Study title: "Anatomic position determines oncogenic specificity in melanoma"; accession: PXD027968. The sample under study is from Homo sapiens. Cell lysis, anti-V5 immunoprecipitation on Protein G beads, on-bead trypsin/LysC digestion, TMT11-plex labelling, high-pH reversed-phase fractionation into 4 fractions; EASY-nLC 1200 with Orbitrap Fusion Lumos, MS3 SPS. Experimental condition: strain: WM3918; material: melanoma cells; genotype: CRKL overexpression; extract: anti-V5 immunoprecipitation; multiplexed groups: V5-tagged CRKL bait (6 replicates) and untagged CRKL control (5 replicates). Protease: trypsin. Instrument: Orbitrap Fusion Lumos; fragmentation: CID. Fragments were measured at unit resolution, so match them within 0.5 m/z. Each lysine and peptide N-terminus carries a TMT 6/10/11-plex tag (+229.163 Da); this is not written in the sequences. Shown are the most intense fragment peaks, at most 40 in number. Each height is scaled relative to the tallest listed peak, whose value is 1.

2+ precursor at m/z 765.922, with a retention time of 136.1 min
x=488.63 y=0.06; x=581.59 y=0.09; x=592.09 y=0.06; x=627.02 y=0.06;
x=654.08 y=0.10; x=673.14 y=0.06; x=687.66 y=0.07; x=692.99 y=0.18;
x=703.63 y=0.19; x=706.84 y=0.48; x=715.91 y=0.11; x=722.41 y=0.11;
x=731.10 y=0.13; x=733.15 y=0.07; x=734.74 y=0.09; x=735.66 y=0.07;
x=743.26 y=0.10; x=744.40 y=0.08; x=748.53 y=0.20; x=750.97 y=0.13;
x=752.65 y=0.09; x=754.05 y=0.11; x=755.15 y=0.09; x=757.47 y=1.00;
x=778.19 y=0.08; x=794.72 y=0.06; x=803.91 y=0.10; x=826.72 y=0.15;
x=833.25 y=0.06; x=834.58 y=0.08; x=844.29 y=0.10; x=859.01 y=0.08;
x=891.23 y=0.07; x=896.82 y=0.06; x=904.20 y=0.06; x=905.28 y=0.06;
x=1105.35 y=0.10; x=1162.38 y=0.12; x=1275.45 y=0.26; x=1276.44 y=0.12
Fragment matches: none made
Sequences that fit: unassigned